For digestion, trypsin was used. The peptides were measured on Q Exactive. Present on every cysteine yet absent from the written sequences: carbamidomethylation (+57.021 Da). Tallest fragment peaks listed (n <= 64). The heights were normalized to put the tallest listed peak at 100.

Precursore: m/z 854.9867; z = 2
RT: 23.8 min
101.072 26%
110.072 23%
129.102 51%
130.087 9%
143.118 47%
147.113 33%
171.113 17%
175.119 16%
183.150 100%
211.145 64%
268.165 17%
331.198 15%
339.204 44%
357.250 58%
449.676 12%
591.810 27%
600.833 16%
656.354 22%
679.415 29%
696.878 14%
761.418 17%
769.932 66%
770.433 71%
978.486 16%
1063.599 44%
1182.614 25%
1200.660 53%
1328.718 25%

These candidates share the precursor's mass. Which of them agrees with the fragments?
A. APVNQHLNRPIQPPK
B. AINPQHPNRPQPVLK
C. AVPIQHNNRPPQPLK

Choice C (AVPIQHNNRPPQPLK).

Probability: 99%
Peak identities: immonium Q (101.072); immonium H (110.072); y1-H2O (129.102); y1-NH3 (130.087); a2 (143.118); y1 (147.113); b2 (171.113); int. PI-CO (183.150); int. PI (211.145); b3 (268.165); int. PIQ (339.204); y3 (357.250); y10 2+ (600.833); y11-NH3 2+ (656.354); y6 (679.415); y13-NH3 2+ (761.418); y13 2+ (769.932); y13 2+ 13C (770.433); y9 (1063.599); y10 (1200.660); y11 (1328.718)